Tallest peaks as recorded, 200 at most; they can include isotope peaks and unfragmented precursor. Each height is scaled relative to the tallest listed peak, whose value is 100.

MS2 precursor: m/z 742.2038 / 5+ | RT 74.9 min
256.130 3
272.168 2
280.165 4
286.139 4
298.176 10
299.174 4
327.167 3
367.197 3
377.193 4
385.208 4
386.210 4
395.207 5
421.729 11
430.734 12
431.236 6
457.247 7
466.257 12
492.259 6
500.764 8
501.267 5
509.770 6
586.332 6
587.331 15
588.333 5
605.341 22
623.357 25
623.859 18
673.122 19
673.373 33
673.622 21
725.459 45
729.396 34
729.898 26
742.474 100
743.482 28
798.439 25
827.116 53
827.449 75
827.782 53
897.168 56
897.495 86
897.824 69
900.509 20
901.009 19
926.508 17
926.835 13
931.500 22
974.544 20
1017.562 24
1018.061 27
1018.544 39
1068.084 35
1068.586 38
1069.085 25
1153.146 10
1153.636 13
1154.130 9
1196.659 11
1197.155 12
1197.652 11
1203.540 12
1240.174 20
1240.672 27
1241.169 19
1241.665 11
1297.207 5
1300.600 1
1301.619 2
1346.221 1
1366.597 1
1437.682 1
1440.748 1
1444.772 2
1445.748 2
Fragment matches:
897.495 y25^3+i
827.449 y23^3+i
897.824 y25^3+2i
897.168 y25^3
827.782 y23^3+2i
827.116 y23^3
1018.544 b11
1068.586 y19^2+i
1068.084 y19^2
729.396 y13^2
1018.061 y18^2+i
1240.672 y23^2+i
729.898 y13^2+i
1069.085 y19^2+2i
623.357 y11^2
1017.562 y18^2
605.341 b6
931.500 b10
1240.174 y23^2
900.509 y16^2
901.009 y16^2+i
1241.169 y23^2+2i
623.859 y11^2+i
587.331 b6-H2O
1197.155 y22^2+i
430.734 b9^2
466.257 b10^2
421.729 b9-H2O^2
1196.659 y22^2
1197.652 y22^2+2i
1241.665 y23^2+3i
1153.146 y21^2
298.176 internal SPL
500.764 b11-H2O^2
457.247 b10-H2O^2
492.259 internal PHASV
431.236 b9^2+i
586.332 y10-NH3^2
509.770 b11^2
395.207 internal HASV
588.333 b6-H2O+i
501.267 b11-H2O^2+i
280.165 internal SPL-H2O
386.210 b8-H2O^2
385.208 internal SPLS
327.167 internal PSAA
256.130 internal PSA
1440.748 y13-NH3
Leading candidate: LPHASVPSAASPLSSGLTSFTLKPDGTRVLPNFVSR
P(correct): 0.90
Modifications: none
Calculated monoisotopic mass: 3705.9842 Da
Explained intensity: 73%
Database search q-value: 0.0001
Protein: Sal-like protein 4 (Sall4, Q8BX22)
Residues: 295-330
Observed mass: 3705.983 Da
Stretches of unproven order: L1-V6, P7-A9, P12-L13, G16-L17, S19-F20, T21-K23, P24-D25, G26-R36

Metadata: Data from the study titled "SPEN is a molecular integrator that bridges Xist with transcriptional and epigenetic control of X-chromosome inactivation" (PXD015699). The origin of the sample is Mus musculus. Experimental condition: material: nuclear extract; extract: GFP-trap immunoprecipitate. The protease used was trypsin. Spectra from Q Exactive HF-X, fragmentation method HCD.